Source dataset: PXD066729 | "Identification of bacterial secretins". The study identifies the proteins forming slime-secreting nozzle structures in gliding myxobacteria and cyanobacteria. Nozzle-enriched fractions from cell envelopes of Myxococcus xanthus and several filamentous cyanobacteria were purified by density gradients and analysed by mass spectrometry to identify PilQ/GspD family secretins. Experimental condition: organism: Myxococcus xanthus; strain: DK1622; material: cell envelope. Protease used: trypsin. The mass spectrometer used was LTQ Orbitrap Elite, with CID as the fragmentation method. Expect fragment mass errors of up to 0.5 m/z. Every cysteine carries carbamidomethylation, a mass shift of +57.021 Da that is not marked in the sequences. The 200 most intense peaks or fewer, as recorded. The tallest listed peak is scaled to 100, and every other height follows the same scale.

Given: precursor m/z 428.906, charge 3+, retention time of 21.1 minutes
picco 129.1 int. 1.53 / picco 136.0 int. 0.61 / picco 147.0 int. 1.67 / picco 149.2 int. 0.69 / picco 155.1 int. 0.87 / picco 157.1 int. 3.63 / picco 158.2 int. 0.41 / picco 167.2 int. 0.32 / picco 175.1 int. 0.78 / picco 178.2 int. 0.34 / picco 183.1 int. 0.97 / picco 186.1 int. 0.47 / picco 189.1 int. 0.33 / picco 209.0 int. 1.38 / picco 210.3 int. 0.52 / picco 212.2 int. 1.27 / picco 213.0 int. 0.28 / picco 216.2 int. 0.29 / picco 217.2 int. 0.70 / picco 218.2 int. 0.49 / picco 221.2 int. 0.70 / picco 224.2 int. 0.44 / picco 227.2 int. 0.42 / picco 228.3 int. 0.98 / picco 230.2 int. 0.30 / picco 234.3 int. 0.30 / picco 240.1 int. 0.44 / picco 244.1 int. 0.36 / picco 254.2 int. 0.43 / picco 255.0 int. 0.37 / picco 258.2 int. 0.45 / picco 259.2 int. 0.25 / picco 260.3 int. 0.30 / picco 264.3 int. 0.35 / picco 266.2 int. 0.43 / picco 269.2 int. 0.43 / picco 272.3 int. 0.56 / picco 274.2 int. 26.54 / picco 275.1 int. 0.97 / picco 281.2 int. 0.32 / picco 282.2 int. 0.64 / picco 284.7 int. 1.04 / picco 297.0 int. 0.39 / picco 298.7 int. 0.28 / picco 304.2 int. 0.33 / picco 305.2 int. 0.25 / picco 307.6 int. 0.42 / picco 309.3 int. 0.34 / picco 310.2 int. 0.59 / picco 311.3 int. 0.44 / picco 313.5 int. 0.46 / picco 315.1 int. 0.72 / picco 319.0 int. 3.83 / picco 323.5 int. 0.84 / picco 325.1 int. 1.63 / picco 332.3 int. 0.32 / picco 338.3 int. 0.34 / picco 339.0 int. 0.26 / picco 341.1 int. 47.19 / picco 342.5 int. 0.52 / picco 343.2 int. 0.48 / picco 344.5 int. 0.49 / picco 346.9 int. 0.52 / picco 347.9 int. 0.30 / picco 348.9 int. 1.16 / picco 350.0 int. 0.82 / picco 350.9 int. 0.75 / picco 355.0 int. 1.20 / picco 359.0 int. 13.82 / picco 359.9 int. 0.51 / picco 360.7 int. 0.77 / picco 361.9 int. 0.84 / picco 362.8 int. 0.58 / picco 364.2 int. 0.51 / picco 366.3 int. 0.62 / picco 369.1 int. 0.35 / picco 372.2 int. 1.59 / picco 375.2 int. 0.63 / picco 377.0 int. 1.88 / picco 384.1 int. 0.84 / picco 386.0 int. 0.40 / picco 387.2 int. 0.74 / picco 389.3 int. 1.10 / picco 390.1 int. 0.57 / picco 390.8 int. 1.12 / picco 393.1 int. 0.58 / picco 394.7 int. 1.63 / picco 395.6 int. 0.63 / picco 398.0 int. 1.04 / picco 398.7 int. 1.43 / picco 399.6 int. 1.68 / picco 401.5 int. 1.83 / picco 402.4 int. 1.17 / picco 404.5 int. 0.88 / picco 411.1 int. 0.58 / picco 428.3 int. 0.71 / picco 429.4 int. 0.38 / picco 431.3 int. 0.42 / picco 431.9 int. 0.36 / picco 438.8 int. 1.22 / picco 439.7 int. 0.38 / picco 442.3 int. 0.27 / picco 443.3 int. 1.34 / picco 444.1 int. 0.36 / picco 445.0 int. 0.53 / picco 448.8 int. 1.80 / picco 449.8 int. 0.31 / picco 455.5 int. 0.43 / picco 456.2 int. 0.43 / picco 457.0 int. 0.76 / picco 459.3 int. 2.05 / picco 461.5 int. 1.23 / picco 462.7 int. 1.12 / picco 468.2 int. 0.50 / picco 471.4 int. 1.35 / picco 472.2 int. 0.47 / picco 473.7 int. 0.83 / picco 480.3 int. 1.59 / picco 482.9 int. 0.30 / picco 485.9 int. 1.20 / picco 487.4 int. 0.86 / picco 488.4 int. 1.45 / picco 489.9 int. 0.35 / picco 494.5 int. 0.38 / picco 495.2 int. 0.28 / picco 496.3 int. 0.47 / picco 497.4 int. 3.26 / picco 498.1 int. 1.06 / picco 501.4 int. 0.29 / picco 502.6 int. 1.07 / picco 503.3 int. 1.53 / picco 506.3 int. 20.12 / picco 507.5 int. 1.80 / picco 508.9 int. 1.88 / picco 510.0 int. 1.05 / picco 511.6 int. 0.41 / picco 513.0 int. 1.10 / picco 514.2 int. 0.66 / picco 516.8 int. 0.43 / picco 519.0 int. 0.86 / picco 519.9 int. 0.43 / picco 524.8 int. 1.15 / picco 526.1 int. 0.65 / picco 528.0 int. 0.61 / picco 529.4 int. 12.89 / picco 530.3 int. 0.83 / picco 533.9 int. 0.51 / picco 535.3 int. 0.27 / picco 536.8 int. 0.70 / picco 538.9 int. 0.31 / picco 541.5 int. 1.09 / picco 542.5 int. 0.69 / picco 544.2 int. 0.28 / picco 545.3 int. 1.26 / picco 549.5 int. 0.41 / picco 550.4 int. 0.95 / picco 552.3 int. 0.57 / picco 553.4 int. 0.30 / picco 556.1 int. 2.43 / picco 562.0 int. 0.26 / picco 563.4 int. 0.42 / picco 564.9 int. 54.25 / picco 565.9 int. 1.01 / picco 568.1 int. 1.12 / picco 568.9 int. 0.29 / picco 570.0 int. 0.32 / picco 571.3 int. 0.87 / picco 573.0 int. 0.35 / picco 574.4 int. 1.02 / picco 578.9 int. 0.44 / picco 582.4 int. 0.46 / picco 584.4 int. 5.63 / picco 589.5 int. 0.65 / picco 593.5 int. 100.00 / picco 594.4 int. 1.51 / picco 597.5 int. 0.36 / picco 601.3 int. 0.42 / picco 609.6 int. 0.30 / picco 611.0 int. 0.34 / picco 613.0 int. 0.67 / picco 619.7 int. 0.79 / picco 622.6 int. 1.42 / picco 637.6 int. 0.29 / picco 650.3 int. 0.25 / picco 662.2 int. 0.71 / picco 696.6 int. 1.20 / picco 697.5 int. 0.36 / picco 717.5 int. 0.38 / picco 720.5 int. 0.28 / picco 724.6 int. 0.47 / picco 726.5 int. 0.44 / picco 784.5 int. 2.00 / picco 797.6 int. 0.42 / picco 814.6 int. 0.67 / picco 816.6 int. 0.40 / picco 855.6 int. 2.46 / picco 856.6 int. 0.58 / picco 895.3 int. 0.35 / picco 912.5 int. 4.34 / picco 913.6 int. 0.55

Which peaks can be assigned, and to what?
593.5 = y11++, 564.9 = y10++, 274.2 = y2, 506.3 = b10++, 359.0 = y6++, 529.4 = y9++, 584.4 = y11-H2O++, 497.4 = b10-H2O++

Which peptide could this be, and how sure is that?
VGASRPQTVDVR
Confidence: secure

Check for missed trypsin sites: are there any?
None.

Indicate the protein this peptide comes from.
Sigma-54 dependent transcriptional regulator, Fis family (MXAN_2501, Q1D9F3, Myxococcus xanthus), residues 355 to 366.

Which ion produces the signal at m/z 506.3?
Ion: b10++. m/z: 506.3. Corresponds to the first 10 residues (VGASRPQTVD), charge 2+.